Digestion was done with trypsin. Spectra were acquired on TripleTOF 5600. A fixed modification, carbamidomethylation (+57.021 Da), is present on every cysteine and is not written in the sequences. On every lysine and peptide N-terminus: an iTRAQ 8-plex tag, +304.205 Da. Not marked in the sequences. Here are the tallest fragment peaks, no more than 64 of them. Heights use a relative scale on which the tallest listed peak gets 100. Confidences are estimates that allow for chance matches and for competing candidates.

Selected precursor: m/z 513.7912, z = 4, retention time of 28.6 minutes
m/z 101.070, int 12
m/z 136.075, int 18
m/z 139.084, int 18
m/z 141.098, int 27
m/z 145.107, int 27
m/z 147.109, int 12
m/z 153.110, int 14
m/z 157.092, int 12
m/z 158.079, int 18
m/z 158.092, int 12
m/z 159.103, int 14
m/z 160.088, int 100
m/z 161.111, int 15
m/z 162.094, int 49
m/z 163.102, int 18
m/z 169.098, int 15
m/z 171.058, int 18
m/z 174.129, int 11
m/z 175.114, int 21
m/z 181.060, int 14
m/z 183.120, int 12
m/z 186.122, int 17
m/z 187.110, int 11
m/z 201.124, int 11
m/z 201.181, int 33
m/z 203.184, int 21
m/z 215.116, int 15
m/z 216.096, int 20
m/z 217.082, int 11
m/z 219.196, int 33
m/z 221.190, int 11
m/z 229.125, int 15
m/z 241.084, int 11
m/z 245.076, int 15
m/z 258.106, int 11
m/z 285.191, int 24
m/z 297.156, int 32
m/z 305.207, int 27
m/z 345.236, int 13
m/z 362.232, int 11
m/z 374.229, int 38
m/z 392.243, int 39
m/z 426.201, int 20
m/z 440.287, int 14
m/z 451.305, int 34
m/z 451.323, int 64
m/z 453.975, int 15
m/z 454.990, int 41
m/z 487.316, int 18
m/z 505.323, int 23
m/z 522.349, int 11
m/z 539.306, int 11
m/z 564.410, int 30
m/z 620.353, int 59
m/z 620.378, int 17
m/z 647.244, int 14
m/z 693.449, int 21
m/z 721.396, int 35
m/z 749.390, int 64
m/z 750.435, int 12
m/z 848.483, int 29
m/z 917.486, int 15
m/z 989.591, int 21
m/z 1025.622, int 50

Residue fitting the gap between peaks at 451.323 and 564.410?
The two peaks differ by 113.087; this matches leucine or isoleucine (L/I), residue mass 113.084.

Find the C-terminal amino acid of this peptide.
K (lysine).

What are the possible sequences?
SLDEVSQPAQELK - firm, 99%

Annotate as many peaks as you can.
451.323	y1+
749.390	b4+
620.353	b3+
392.243	b1+
297.156	internal-QPA
564.410	y2+
848.483	b5+
505.323	b2+
989.591	y6+
693.449	y3+
487.316	b2-H2O+
917.486	b6-H2O+
101.070	imm Q

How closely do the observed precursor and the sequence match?
Referenced to the computed m/z of 513.7913, the error is -0.2 ppm.

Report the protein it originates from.
Collagen alpha-3(VI) chain (Col6a3, E9PWQ3), residues 560 to 572.